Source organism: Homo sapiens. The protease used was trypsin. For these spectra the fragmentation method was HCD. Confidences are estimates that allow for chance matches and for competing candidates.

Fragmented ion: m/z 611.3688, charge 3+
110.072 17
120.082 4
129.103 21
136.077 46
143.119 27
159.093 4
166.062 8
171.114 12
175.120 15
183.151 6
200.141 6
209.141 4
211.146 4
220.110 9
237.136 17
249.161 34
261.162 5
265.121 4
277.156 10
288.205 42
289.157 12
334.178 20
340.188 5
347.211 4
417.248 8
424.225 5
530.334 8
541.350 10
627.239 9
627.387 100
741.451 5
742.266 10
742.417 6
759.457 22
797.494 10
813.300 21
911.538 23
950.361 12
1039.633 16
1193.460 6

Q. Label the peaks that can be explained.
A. Imm-F (120.082), Imm-Y (136.077), a2 (143.119), b2 (171.114), y1 (175.120), IP-CO internal (183.151), AK internal (200.141), IP internal (211.146), YI-CO internal (249.161), IF internal (261.162), YI internal (277.156), y2 (288.205), b3 (334.178), PLE internal (340.188), FAK internal (347.211), y3 (417.248), YIF internal (424.225), y4 (530.334), y5 (627.387), y13-NH3(2+) (741.451), y7 (797.494), y8 (911.538), y9 (1039.633)

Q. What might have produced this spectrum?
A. AVYIFAKKNGIPLELR, probability 0.99

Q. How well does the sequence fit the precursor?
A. That is an error of +6.9 ppm, since the calculated m/z is 611.3646.

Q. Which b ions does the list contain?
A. b2 and b3.

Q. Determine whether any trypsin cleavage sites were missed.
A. Yes, 2; the enzyme did not cut after K7 and K8.